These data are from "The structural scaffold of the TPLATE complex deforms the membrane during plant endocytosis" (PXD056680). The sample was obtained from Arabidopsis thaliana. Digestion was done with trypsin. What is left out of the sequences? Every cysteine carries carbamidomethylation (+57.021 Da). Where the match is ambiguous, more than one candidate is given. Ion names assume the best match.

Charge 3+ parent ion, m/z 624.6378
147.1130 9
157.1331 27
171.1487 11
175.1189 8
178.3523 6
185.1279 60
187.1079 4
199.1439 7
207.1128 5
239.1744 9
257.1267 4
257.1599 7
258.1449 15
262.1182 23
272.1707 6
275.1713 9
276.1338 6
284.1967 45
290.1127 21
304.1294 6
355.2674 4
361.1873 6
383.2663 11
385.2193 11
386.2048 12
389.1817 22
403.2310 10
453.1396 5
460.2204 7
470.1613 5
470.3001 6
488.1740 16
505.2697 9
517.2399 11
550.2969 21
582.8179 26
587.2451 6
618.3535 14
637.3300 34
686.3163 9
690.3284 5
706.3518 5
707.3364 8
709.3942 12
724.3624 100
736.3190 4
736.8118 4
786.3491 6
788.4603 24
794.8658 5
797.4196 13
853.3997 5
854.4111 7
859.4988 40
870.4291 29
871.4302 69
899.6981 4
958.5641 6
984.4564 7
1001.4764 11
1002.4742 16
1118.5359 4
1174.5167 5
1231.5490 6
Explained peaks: [(147.1130, "y1 +K"), (275.1713, "y2 +Q"), (403.2310, "y3 +Q"), (550.2969, "y4 +F"), (637.3300, "y5 +S"), (724.3624, "y6 +S"), (871.4302, "y7 +F"), (1002.4742, "y8 +M"), (1174.5167, "y10 +GD"), (1231.5490, "y11 +G"), (794.8658, "y15^2+"), (185.1279, "b2 +AL"), (284.1967, "b3 +V"), (383.2663, "b4 +V"), (470.3001, "b5 +S"), (870.4291, "b10"), (1001.4764, "b11 +M"), (257.1599, "y2-H2O"), (258.1449, "y2-NH3"), (385.2193, "y3-H2O"), (386.2048, "y3-NH3"), (706.3518, "y6-H2O"), (707.3364, "y6-NH3"), (854.4111, "y7-NH3"), (736.3190, "y14-H2O^2+"), (736.8118, "y14-NH3^2+"), (786.3491, "y15-NH3^2+"), (853.3997, "b10-NH3"), (984.4564, "b11-NH3"), (157.1331, "a2"), (355.2674, "a4"), (171.1487, "VV-CO internal"), (187.1079, "VS internal"), (199.1439, "VV internal"), (257.1267, "QQ internal"), (276.1338, "FQ internal")]
First choice: ALVVSGNGGDMFSSFQQK
Certainty: almost certain, 99%
Modifications: none
Molecular formula: C81H126N22O27S
Cleavages seen: 14 of 17
Observed mass: 1870.892 Da